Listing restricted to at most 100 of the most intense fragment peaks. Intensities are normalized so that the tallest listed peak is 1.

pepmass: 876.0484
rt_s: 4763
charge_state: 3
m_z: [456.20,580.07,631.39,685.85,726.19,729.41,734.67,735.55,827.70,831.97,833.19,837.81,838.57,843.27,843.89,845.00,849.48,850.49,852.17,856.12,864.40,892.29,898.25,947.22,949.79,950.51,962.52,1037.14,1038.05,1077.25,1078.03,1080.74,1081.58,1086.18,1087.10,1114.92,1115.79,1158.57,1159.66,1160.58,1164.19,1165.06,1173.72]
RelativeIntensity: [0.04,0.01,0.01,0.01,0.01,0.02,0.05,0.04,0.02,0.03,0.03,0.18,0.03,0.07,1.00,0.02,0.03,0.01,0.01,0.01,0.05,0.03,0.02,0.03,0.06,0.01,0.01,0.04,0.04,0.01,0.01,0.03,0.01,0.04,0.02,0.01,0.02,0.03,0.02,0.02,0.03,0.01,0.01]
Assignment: no reliable match

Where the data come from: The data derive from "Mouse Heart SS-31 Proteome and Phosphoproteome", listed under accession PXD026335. This sample is of Mus musculus origin. The study asks how aging changes the heart proteome and phosphoproteome in mice, and whether the mitochondria-targeted peptide elamipretide (SS-31) reverses these changes. Hearts from young mice, old mice, and old mice treated with elamipretide for 8 weeks were analysed by label-free shotgun proteomics. The sample: material: heart; extract: phosphopeptide enrichment (Fe-IMAC); method: LTQ Orbitrap Velos, CID ion trap MS/MS. Enzyme used for proteolysis: trypsin. The peptide ions were fragmented by CID. The fragment scans are low resolution (about ±0.5 m/z).